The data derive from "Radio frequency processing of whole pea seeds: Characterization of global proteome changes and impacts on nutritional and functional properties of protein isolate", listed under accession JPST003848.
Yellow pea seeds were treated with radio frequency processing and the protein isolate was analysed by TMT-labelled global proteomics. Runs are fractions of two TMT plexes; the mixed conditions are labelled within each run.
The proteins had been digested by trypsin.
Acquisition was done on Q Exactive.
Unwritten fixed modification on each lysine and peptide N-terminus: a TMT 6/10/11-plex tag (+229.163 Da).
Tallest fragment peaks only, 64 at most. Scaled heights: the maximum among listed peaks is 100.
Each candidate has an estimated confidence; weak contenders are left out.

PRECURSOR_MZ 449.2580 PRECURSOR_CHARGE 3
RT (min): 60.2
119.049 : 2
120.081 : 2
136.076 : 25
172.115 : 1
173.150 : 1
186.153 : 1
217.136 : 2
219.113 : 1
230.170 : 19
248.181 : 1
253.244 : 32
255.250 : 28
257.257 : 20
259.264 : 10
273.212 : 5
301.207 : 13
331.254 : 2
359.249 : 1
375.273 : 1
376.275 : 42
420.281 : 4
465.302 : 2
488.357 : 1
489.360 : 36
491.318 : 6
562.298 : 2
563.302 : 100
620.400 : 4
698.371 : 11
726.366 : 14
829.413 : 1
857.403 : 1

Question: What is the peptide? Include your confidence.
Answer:
1) AFDYMLK, almost certain, 99%

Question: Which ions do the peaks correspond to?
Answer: 120.081 = imm(F) | 136.076 = imm(Y) | 230.170 = intact tag | 273.212 = a1 | 301.207 = b1 | 359.249 = y1-NH3 | 376.275 = y1 | 420.281 = a2 | 489.360 = y2 | 563.302 = b3 | 620.400 = y3 | 698.371 = a4 | 726.366 = b4 | 829.413 = a5 | 857.403 = b5

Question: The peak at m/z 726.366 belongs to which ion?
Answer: That's b4 at m/z 726.366, in other words the first 4 residues (AFDY), charge 1+.

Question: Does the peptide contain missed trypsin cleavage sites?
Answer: The peptide contains none.